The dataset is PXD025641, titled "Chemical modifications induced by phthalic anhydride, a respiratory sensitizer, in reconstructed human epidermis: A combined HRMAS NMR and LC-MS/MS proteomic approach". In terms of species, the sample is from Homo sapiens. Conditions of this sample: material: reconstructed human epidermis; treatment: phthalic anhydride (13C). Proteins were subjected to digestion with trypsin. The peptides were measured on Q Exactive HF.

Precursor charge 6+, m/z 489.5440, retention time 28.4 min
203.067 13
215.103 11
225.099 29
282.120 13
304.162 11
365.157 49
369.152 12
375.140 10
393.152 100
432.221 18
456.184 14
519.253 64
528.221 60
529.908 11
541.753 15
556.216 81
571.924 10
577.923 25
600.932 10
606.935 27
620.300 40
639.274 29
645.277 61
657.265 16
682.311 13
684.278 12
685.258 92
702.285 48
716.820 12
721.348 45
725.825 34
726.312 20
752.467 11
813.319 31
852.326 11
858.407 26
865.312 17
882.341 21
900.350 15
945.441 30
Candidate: (-17.03)-QGSHYEQSVDSSGHSGSHHSHTTSQER (99%)
Elemental formula: C117H170N42O48; Theoretical neutral mass: 2931.2153 Da; Matched intensity: 84%; Backbone bonds with an ion: 19 of 26; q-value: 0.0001; Organism: Homo sapiens; Neutral mass: 2931.220 Da
Annotated peaks: 393.152 = b4 | 685.258 = b6 | 556.216 = b5 | 519.253 = y4 | 645.277 = y18+++ | 528.221 = a5 | 365.157 = a4 | 721.348 = y6 | 620.300 = y5 | 725.825 = y13++ | 813.319 = b7 | 945.441 = y8 | 225.099 = int(SH) | 606.935 = y17+++ | 858.407 = y7 | 577.923 = y16+++ | 882.341 = b8-H2O | 432.221 = y3 | 657.265 = a6 | 541.753 = y9++ | 900.350 = b8 | 282.120 = int(GSH) | 682.311 = y12++ | 203.067 = int(DS) | 716.820 = y13-H2O++ | 369.152 = int(SSGH) | 304.162 = y2 | 529.908 = y14+++ | 215.103 = int(VD) | 375.140 = b4-H2O